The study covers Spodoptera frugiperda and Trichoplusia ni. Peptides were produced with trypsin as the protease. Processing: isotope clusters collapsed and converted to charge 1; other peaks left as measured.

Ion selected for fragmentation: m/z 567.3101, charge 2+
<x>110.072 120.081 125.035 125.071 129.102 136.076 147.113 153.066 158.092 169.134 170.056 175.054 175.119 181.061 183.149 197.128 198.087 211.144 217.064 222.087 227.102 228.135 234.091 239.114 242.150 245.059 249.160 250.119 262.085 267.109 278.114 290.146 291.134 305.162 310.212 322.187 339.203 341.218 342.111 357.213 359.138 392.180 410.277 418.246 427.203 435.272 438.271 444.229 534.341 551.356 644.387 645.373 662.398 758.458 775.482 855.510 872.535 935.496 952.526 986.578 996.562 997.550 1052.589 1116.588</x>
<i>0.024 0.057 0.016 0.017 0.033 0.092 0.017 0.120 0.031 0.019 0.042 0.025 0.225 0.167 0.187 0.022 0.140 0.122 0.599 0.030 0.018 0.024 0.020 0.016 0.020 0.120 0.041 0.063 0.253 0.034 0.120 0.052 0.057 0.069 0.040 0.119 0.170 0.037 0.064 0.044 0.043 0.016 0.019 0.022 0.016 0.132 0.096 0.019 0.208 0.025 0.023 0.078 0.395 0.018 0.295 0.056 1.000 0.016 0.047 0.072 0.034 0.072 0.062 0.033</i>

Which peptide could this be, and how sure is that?
M(+15.99)NPLQVIFR
Est. probability: 99%
Not ruled out: none

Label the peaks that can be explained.
120.081 Imm-F | 158.092 y1-NH3 | 175.119 y1 | 183.149 internal PL-CO | 198.087 b2-CH4SO | 211.144 internal PL | 228.135 internal QV | 234.091 a2 | 242.150 internal LQ | 245.059 b2-NH3 | 262.085 b2 | 305.162 y2-NH3 | 322.187 y2 | 339.203 internal PLQ | 341.218 internal LQV | 342.111 b3-NH3 | 359.138 b3 | 418.246 y3-NH3 | 435.272 y3 | 438.271 internal PLQV | 534.341 y4 | 551.356 internal PLQVI | 645.373 y5-NH3 | 662.398 y5 | 758.458 y6-NH3 | 775.482 y6 | 855.510 y7-NH3 | 872.535 y7 | 986.578 y8

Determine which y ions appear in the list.
y1, y2, y3, y4, y5, y6, y7 and y8.